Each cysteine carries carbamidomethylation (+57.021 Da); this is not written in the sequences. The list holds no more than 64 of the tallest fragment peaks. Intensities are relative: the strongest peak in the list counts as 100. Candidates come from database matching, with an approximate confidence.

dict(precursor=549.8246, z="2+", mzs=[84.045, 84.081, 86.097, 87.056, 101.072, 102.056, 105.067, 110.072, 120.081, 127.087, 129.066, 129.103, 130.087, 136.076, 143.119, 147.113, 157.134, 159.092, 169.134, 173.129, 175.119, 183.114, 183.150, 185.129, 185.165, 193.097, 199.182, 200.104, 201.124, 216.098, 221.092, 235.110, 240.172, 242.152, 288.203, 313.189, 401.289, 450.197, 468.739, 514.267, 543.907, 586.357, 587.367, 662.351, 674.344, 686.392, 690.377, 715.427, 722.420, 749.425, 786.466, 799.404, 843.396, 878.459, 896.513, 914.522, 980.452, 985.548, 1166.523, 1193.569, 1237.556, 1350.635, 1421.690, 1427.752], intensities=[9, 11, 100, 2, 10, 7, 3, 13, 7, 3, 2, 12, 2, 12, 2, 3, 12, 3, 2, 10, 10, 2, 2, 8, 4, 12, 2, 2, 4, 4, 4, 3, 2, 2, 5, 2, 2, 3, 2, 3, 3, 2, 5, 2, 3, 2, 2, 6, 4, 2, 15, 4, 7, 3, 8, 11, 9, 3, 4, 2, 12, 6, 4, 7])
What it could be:
#1 LAQAQWILR | almost certain, 99%
Elemental formula: C51H83N15O12
Share of listed intensity explained: 46%
Cleavages seen: 7 of 8
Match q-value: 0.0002
Order not fixed by the main ion series: L1-A2
Assignments: immonium Q-NH3 = 84.045 | immonium L/I = 86.097 | immonium Q = 101.072 | a2 = 157.134 | immonium W = 159.092 | y1 = 175.119 | b2 = 185.129 | AQ internal = 200.104 | y2 = 288.203 | b3 = 313.189 | y3 = 401.289 | y4 = 587.367 | y5 = 715.427 | y6 = 786.466 | y7 = 914.522

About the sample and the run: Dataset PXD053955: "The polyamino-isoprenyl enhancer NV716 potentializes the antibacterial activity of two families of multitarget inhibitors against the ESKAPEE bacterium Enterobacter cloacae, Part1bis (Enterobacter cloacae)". The analysed material came from Enterobacter cloacae. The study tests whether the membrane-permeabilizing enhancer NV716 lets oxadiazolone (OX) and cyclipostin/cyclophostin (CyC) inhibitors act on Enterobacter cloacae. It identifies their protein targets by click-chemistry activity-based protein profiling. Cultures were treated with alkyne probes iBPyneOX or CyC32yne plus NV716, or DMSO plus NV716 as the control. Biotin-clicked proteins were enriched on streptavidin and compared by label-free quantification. Recorded for this sample: strain: ATCC 23355; material: cell lysate; extract: streptavidin enrichment of click-labelled proteins. Digestion enzyme: trypsin. These spectra were measured on Q Exactive Plus. Fragments with a clear isotope pattern were recalculated as singly charged ions.